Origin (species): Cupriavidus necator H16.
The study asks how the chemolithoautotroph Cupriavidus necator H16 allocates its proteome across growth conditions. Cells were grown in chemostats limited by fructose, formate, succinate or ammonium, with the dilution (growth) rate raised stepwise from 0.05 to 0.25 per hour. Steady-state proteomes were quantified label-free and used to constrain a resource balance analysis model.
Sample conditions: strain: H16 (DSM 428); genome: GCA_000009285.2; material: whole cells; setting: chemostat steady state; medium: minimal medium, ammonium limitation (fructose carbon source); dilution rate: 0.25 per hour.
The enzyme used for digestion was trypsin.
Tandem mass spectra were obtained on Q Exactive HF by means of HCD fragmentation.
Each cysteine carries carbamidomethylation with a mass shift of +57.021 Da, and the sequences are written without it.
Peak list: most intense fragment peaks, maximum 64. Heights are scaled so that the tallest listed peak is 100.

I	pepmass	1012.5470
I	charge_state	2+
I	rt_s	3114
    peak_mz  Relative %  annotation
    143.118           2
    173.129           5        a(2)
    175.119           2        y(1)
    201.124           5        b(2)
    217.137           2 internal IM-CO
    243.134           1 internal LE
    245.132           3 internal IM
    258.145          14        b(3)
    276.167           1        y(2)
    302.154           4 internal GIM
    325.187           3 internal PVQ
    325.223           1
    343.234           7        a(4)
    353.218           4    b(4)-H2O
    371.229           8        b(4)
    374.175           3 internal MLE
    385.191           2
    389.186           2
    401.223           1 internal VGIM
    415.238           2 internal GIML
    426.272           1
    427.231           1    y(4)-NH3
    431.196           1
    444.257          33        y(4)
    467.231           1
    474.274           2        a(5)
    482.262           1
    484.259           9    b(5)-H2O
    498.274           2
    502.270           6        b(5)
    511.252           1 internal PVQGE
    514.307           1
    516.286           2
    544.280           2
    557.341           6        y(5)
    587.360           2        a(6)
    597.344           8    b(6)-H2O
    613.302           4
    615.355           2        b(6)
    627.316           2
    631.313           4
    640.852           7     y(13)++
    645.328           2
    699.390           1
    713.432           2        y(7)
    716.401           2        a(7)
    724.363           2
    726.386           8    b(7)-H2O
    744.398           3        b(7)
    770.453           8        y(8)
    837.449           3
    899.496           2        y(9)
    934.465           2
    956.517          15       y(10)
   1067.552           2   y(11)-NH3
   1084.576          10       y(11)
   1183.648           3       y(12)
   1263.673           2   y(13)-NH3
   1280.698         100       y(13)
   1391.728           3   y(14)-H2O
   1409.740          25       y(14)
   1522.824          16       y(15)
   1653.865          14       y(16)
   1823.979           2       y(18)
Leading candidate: TVGIMLEPVQGEGGVIPATR [99%]
Mods: none; Chemical formula: C88H150N24O28S; Monoisotopic mass: 2023.0772 Da; Precursor mass error: +1.1 ppm; Explained intensity: 90%; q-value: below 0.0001; Protein: Acetylornithine aminotransferase (argD, Q0K7C1); Protein positions: 180-199; Precursor neutral mass: 2023.079 Da; Order not shown by the fragments: T1-V2, G14-V15, P17-A18